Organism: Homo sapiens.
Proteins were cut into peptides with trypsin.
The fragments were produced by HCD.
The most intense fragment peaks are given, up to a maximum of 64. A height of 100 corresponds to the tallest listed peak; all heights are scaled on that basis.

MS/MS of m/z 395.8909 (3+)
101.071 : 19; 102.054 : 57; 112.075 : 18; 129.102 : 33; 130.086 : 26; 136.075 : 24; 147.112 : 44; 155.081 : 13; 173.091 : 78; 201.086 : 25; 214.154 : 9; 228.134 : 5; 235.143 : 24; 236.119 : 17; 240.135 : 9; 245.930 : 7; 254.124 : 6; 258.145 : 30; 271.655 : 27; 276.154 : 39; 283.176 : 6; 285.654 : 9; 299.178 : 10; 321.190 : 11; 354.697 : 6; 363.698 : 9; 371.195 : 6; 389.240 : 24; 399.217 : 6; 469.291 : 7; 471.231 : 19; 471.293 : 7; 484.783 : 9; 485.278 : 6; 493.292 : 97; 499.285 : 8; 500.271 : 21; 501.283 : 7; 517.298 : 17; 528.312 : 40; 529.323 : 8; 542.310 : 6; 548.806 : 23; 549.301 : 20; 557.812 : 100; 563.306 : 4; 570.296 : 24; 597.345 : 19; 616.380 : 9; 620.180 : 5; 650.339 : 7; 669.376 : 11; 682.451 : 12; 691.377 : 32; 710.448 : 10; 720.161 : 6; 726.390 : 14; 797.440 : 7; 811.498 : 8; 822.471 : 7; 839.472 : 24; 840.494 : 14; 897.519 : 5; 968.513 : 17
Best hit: AENRVVQIEK
Certainty: near certain, 99%
Molecular formula: C50H88N16O17 | Precursor mass error: -0.4 ppm | Matched intensity: 64% | Cleavages seen: 8 of 9 | Protein match: Rho-associated protein kinase 1 (ROCK1, Q13464) | Position in protein: 730-739 | Protein's organism: Homo sapiens | Precursor neutral mass: 1184.651 Da
Fragment ions:
557.812: y9++
493.292: y8++
173.091: a2
102.054: immonium E
147.112: y1
276.154: y2
129.102: y1-H2O
258.145: y2-H2O
130.086: y1-NH3
201.086: b2
570.296: b5
389.240: y3
548.806: y9-H2O++
500.271: y4-NH3
549.301: y9-NH3++
101.071: immonium Q
471.231: b4
517.298: y4
236.119: b4++
669.376: b6
484.783: y8-NH3++
285.654: b5++
499.285: y4-H2O
797.440: b7
469.291: internal-NRVV
399.217: b7++
371.195: internal-QIE
228.134: internal-VQ